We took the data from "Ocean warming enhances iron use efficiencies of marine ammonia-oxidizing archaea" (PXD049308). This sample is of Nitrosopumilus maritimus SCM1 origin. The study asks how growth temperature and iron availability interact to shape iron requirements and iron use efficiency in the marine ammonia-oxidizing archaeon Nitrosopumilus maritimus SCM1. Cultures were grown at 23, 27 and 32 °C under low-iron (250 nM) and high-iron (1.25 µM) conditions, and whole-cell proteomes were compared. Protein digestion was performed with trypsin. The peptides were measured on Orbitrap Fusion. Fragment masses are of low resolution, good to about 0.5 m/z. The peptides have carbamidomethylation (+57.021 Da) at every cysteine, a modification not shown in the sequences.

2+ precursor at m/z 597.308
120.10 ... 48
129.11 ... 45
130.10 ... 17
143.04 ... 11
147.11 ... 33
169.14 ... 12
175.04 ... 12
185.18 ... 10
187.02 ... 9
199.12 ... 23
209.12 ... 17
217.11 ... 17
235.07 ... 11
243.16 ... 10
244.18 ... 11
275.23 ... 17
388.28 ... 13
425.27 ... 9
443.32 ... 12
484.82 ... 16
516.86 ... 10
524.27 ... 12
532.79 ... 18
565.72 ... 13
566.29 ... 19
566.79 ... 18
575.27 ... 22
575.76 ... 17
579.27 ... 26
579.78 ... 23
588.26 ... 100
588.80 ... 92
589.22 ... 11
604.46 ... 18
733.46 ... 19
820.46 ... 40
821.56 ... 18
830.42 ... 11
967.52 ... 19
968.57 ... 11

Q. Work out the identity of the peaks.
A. 120.10 imm. F | 129.11 y1-H2O | 147.11 y1 | 199.12 a2 | 209.12 b2-H2O | 275.23 y2 | 388.28 y3 | 532.79 y9++ | 588.26 parent-H2O++ | 604.46 y5 | 733.46 y6 | 820.46 y7 | 821.56 y7 isotope | 967.52 y8 | 968.57 y8 isotope

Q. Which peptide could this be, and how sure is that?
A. EPFSESELKK
Chance of being right: 99%

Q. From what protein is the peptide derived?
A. Arsenate reductase and related (Nmar_0722, A9A4C9), residues 13 to 22.